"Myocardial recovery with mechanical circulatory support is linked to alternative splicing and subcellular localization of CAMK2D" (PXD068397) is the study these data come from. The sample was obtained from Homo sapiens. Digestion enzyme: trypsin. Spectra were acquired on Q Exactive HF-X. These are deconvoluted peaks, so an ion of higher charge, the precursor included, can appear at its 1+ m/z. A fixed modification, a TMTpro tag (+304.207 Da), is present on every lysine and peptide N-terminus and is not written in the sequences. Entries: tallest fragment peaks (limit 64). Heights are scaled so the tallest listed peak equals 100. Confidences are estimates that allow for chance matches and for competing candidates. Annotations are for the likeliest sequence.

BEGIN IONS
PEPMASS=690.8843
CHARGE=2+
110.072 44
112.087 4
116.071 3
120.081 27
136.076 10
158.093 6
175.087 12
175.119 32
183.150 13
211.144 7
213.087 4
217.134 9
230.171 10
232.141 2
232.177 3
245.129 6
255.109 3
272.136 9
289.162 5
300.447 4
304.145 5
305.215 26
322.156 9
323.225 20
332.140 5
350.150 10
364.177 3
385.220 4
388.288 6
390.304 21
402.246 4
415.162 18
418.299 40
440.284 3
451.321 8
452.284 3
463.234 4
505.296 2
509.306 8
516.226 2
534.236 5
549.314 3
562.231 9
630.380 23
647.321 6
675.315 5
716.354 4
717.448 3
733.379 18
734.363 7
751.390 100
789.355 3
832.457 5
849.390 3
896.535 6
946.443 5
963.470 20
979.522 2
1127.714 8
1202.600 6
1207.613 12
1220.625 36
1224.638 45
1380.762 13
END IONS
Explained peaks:
  112.087 R-NH3 immonium
  120.081 F immonium
  158.093 y1-NH3
  175.119 y1
  213.087 int(PD)
  272.136 y2-NH3
  289.162 y2
  305.215 whole tag
  322.156 int(W(ox)F-CO)
  350.150 int(W(ox)F)
  385.220 y3-NH3
  390.304 a1
  402.246 y3
  415.162 int(PDW(ox))
  418.299 b1
  463.234 int(W(ox)FL)
  549.314 y4
  562.231 int(PDW(ox)F)
  630.380 b3
  675.315 int(PDW(ox)FL)
  734.363 y5-NH3
  751.390 y5
  789.355 int(PDW(ox)FLN)
  832.457 b4
  849.390 y6-NH3
  946.443 y7-NH3
  963.470 y7
  979.522 b5
  1380.762 precursor
Proposed peptide: IPDW(ox)FLNR 0.90
PTMs: oxidation on W4 | Precursor mass error: +1.3 ppm | Explained intensity: 55% | Bonds covered: 6 of 7 | Protein match: Small ribosomal subunit protein uS13 (RPS18, P62269) | Location: 79-86 | Measured neutral mass: 1379.754 Da